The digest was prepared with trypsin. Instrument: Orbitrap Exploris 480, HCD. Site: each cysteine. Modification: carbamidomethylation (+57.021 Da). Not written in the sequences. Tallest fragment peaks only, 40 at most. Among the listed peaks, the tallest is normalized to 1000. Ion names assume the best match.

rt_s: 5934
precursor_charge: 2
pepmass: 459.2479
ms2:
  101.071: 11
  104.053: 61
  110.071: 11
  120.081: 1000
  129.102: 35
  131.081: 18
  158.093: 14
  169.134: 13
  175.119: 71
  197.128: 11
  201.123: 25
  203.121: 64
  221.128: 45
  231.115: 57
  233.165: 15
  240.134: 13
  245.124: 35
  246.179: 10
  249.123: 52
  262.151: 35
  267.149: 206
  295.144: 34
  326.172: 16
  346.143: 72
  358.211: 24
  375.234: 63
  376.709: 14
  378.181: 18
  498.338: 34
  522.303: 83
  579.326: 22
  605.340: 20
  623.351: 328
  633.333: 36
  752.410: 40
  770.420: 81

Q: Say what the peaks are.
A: 175.12 (y1 +R), 262.15 (y2 +S), 375.23 (y3 +L), 522.30 (y4 +F), 623.35 (y5 +T), 770.42 (y6 +F), 295.14 (b2 +FF), 158.09 (y1-NH3), 245.12 (y2-NH3), 358.21 (y3-NH3), 605.34 (y5-H2O), 752.41 (y6-H2O), 376.71 (y6-H2O(2+)), 378.18 (b3-H2O), 267.15 (a2), 201.12 (int(LS)), 221.13 (int(FT-CO)), 231.12 (int(FT-H2O)), 249.12 (int(FT)), 120.08 (imm F)

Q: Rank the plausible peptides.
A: FFTFLSR, 0.99

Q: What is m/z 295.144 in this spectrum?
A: m/z 295.144 corresponds to b2, i.e. the first 2 residues (FF), charge 1+.

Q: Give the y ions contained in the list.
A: y1, y2, y3, y4, y5 and y6.